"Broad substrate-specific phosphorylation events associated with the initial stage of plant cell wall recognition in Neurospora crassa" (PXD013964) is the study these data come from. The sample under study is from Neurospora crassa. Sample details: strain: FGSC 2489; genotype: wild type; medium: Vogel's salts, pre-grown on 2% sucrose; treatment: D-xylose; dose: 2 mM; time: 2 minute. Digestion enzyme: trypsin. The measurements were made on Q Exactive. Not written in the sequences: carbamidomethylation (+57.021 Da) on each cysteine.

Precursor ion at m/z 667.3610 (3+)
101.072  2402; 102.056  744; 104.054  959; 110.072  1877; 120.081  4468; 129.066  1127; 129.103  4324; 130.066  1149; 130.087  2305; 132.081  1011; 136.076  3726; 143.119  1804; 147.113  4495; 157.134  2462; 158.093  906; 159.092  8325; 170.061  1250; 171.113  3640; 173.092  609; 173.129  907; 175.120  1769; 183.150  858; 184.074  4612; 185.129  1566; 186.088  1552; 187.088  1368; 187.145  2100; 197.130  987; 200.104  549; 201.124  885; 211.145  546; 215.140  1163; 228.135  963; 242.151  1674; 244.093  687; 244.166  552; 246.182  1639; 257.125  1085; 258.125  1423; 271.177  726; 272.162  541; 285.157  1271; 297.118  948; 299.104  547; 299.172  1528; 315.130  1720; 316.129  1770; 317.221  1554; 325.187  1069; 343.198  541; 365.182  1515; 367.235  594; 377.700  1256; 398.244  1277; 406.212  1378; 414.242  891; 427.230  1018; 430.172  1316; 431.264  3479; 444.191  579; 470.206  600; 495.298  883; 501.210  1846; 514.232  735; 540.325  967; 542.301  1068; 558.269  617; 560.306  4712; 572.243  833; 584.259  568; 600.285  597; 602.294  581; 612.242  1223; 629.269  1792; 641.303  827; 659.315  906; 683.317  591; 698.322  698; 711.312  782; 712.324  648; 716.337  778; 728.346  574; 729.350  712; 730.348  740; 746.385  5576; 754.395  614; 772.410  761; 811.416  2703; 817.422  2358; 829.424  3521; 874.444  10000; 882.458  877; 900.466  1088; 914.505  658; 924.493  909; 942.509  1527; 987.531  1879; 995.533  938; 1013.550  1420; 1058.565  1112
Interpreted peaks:
- imm(Q), 101.072
- imm(E), 102.056
- imm(M), 104.054
- int(GA), 129.066
- y1-H2O, 129.103
- y1-NH3, 130.087
- a2, 143.119
- y1, 147.113
- int(LA-CO), 157.134
- int(NA-CO), 158.093
- imm(W), 159.092
- b2, 171.113
- int(LA), 185.129
- int(NA), 186.088
- int(AQ), 200.104
- int(GIG), 228.135
- int(IGA), 242.151
- int(EN), 244.093
- y2, 246.182
- int(GAQ), 257.125
- int(AW), 258.125
- int(TGL), 272.162
- int(NAV), 285.157
- int(ENA-H2O), 297.118
- int(GIGA), 299.172
- int(ENA), 315.130
- int(WE), 316.129
- y3, 317.221
- int(TGLA), 343.198
- y6-NH3^2+, 365.182
- int(WEN), 430.172
- y4, 431.264
- int(GAWE), 444.191
- int(AWEN), 501.210
- y5, 560.306
- y6, 746.385
- b8-H2O, 754.395
- b8, 772.410
- b9-H2O, 811.416
- y7, 817.422
- b9, 829.424
- y8, 874.444
- b10-H2O, 924.493
- b10, 942.509
- y9, 987.531
- b11-H2O, 995.533
- b11, 1013.550
- y10, 1058.565
Candidate peptides:
- IGIGAQMTGLALGAWENAVK, 99%
Modified residues: none | Formula: C89H146N24O26S | Monoisotopic mass: 1999.0561 Da | Explained intensity: 63% | Bond coverage: 13 of 19 | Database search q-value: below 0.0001 | Protein: Short/branched chain specific acyl-CoA dehydrogenase, mitochondrial (NCU06543, Q7S9I3) | Measured neutral mass: 1999.061 Da | Order not fixed by the main ion series: I1-G2, I3-T8